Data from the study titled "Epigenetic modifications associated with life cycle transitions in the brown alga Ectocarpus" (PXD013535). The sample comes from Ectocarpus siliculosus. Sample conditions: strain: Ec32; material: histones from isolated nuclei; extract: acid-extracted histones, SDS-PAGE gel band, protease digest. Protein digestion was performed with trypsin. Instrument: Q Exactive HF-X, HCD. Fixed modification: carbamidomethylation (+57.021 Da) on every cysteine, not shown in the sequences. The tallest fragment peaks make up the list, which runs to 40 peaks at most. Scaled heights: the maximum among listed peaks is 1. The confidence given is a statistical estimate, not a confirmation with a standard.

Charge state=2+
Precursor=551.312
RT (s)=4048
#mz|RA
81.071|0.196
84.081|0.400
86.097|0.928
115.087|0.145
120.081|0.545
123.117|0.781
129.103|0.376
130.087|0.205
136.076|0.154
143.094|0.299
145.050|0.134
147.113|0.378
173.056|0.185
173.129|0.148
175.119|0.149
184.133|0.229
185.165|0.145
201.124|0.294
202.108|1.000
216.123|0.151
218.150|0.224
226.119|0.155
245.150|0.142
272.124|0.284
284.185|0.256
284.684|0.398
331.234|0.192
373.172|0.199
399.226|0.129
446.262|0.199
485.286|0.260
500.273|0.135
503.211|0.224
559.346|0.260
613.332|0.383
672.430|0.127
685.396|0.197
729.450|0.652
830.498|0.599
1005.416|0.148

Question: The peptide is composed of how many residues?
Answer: Peptide length = 11 residues.

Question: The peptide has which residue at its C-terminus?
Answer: It is lysine (K).

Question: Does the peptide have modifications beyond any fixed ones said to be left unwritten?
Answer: No, nothing to report.

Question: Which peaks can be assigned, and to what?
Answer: 84.08 imm(K-17); 86.10 imm(L/I); 129.10 y1-18; 130.09 y1-17; 147.11 y1; 173.06 b2; 201.12 y2-17; 218.15 y2; 272.12 b3; 331.23 y3; 373.17 b4; 399.23 int(GILD); 446.26 y4; 559.35 y5; 672.43 y6; 729.45 y7; 830.50 y8

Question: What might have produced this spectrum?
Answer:
1. GDVTGILDIAK	99%